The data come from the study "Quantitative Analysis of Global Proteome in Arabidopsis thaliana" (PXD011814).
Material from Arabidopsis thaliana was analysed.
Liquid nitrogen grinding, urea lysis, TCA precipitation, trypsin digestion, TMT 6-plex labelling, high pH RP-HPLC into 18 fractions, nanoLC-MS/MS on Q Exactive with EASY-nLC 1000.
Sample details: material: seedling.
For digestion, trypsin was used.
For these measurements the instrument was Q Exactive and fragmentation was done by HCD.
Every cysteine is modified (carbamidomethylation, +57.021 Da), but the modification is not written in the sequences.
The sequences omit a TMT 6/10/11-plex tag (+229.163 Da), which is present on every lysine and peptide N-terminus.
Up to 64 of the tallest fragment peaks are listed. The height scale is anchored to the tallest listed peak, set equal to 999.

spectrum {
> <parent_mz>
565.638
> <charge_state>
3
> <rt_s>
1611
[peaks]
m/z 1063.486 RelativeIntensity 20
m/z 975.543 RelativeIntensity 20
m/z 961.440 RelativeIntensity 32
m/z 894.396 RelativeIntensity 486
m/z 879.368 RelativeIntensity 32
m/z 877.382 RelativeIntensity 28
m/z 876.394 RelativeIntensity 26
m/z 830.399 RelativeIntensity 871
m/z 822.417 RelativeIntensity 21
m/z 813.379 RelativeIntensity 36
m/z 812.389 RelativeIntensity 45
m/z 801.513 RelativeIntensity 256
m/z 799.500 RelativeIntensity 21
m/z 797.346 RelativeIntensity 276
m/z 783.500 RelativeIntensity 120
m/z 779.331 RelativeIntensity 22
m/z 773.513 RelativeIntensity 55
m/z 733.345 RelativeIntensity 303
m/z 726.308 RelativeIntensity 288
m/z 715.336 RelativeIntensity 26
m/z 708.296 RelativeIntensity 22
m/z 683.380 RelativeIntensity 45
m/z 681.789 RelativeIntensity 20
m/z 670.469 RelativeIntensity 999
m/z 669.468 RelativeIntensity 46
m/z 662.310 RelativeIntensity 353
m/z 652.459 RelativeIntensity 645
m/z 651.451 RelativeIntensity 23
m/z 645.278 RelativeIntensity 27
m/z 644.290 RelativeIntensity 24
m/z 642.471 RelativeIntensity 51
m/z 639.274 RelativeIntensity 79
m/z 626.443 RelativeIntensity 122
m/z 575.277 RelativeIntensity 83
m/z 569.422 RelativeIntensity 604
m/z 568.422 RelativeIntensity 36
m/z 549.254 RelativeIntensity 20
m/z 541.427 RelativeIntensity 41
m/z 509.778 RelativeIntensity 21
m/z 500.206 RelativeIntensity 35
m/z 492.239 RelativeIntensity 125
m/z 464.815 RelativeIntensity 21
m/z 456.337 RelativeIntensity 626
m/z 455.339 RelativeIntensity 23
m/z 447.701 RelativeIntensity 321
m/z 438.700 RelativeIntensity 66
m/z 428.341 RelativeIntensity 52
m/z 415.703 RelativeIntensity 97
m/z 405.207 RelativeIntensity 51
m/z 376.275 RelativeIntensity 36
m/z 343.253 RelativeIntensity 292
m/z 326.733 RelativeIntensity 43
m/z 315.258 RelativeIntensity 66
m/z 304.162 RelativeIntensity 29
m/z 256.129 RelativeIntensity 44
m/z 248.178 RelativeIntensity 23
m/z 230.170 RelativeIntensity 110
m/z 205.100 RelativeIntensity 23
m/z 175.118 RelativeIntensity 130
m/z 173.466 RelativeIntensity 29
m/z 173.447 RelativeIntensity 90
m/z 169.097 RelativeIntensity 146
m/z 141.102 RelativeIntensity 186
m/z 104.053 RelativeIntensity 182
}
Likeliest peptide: LIITMPASM(ox)STER, 0.99
Molecular formula: C69[13C]4H128N17[15N]O23S2; Calculated monoisotopic mass: 1693.8946 Da; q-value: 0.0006; Precursor neutral mass: 1693.892 Da; Residues the ladder does not order: none
Assigned peaks: 670.469 = b4, 830.399 = y8-CH4SO, 652.459 = b4-H2O, 456.337 = b2, 569.422 = b3, 894.396 = y8, 662.310 = y6-CH4SO, 447.701 = y8^2, 733.345 = y7-CH4SO, 343.253 = b1, 726.308 = y6, 797.346 = y7, 801.513 = b5, 141.102 = internal PA-CO, 104.053 = imm(M), 169.097 = internal PA, 175.118 = y1, 492.239 = y4, 783.500 = b5-H2O, 230.170 = whole tag, 415.703 = y8-CH4SO^2, 575.277 = y5-CH4SO, 639.274 = y5, 438.700 = y8-H2O^2, 315.258 = a1, 773.513 = a5, 428.341 = a2, 405.207 = y3, 642.471 = a4, 256.129 = internal PAS, 541.427 = a3, 961.440 = y9-CH4SO, 304.162 = y2, 876.394 = y8-H2O, 779.331 = y7-H2O, 708.296 = y6-H2O